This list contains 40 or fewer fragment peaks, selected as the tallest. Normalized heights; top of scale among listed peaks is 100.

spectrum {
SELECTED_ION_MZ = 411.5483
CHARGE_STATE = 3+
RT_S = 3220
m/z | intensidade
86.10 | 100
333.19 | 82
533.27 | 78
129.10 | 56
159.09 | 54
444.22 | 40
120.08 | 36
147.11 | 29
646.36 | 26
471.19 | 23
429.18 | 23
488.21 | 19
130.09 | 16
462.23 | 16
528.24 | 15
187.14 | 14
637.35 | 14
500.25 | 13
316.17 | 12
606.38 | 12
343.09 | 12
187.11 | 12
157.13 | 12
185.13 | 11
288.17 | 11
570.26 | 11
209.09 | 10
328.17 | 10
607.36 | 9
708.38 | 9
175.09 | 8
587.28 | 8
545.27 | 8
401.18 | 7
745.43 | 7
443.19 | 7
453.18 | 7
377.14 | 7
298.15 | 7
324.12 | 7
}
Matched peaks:
y1 147.11
y2 333.19
y3 462.23
y4 533.27
y5 646.36
y6 745.43
b4 488.21
b5 587.28
y1-H2O 129.10
y1-NH3 130.09
y2-NH3 316.17
y3-H2O 444.22
b3-NH3 343.09
b4-NH3 471.19
b5-NH3 570.26
LA-CO internal 157.13
LA internal 185.13
LAEW internal 500.25
imm L/I 86.10
imm F 120.08
imm W 159.09
Putative IDs:
1) N(-17.03)FDKVLAEWK | 65%

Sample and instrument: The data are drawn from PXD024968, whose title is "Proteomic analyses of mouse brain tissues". The sample was prepared from Mus musculus. Proteins were cut into peptides with trypsin. Measured on Q Exactive HF (HCD).